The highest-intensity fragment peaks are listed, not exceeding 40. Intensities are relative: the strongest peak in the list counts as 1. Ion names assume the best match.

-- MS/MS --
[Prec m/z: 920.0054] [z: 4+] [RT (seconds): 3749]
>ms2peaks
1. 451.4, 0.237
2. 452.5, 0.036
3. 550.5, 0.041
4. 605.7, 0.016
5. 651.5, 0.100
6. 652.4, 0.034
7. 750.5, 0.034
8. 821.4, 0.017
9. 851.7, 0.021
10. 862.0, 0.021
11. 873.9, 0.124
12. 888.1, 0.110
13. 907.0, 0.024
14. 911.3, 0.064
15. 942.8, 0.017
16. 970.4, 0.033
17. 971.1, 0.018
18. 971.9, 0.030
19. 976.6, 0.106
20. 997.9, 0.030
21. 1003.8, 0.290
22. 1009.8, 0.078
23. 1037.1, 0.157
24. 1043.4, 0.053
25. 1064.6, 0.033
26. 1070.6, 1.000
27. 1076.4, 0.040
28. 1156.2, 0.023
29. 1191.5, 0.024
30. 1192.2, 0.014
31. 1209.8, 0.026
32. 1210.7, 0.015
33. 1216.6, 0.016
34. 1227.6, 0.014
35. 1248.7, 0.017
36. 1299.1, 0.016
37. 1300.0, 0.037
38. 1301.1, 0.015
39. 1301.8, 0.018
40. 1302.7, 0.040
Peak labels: {"y(1)": 451.4, "y(1) 13C": 452.5, "y(2)": 550.5, "y(3)": 651.5, "y(3) 13C": 652.4, "y(4)": 750.5, "y(5)": 851.7, "b(12)++": 873.9, "y(20)+++": 907.0, "b(14)++": 971.9, "b(9)-NH3": 1070.6, "b(19)++": 1191.5}
Suggested sequence: [TMTpro]-AQGPAASAEEPK[TMTpro]PVEAPAANSDQTVTVK[TMTpro] isolated at M+1, 80%
Observed mass: 3675.992 Da (M+1 peak)

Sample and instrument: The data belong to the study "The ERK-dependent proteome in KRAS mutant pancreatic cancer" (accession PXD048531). In terms of species, the sample is from Homo sapiens. The study maps ERK-dependent protein and phosphosite changes in KRAS mutant pancreatic cancer cell lines treated with the selective ERK1/2 inhibitor SCH772984 or DMSO for 1 and 24 h. Each cell line forms one TMTpro 16-plex set (quadruplicates per condition and time), fractionated by high-pH reversed phase and analysed for global proteome and Fe-NTA/TiO2-enriched phosphoproteome. Urea lysis, reduction/alkylation, LysC/trypsin digestion, TMTpro 16-plex labelling, high-pH RP fractionation (24 proteome fractions; Fe-NTA then TiO2 phosphoenrichment), nanoLC C18 120 min on Orbitrap Fusion Lumos, SPS-MS3 for proteome, HCD MS2 for phosphoproteome. Sample details: material: cultured cells; health: pancreatic ductal adenocarcinoma (KRAS mutant); extract: total peptides (global proteome); multiplexed conditions: SCH772984 1 uM vs vehicle (DMSO), 1 h and 24 h; fraction: 16. The digest was prepared with trypsin. Which instrument and fragmentation? Orbitrap Fusion Lumos and CID. Fragments were measured at unit resolution, so match them within 0.5 m/z.